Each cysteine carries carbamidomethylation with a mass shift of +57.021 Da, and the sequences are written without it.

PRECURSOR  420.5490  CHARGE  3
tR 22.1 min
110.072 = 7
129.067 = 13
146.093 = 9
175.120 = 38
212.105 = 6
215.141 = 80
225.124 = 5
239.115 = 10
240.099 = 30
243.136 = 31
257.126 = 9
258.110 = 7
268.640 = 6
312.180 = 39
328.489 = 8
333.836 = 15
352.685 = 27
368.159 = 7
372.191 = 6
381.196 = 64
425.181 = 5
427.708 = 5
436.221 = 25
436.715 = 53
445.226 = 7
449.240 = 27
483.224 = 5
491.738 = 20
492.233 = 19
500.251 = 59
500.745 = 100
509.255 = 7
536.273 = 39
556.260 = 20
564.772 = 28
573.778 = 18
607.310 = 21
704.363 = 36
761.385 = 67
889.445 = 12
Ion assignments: 110.072 H immonium | 175.120 y1 | 215.141 a2 | 225.124 y3++ | 240.099 int EQ-H2O | 243.136 b2 | 257.126 int QQ | 258.110 int EQ | 268.640 y4++ | 312.180 y2 | 352.685 y6++ | 372.191 y7-H2O++ | 381.196 y7++ | 436.221 y8-H2O++ | 436.715 y8-NH3++ | 445.226 y8++ | 449.240 y3 | 500.251 y9-H2O++ | 500.745 y9-NH3++ | 509.255 y9++ | 536.273 y4 | 564.772 y10-H2O++ | 573.778 y10++ | 607.310 y5 | 704.363 y6 | 761.385 y7 | 889.445 y8
Peptide call: LEQQGPASHHR, 99%
Mods: none | Species: Homo sapiens | Neutral mass: 1258.625 Da | Residues whose order the peaks leave open: none

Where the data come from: The biological source of the sample is Homo sapiens. Peptides were fragmented with HCD.